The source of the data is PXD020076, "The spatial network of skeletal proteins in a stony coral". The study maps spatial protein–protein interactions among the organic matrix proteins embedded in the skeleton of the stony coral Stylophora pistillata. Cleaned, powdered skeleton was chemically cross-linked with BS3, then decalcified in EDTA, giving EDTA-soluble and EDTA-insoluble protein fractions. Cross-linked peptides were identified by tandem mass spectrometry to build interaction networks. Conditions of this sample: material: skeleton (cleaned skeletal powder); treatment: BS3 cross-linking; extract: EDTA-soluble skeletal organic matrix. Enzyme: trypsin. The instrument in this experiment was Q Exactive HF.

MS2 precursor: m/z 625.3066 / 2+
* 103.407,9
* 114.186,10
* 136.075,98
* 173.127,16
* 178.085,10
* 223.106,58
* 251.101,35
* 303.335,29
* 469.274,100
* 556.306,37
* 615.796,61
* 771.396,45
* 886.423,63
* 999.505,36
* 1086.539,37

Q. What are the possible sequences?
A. {"YSIDSQSPGPAK": "near certain, 99%"}

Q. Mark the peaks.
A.
| m/z | ion |
|---|---|
| 469.27 | y5 |
| 136.08 | immonium Y |
| 886.42 | y9 |
| 223.11 | a2 |
| 771.40 | y8 |
| 1086.54 | y11 |
| 556.31 | y6 |
| 999.51 | y10 |
| 251.10 | b2 |

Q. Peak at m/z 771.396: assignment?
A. For m/z 771.396, the assignment is y8: the last 8 residues (SQSPGPAK), charge 1+.

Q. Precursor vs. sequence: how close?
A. Error in ppm: 0.0 (calculated m/z 625.3066).

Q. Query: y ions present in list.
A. y5, y6, y8, y9, y10 and y11.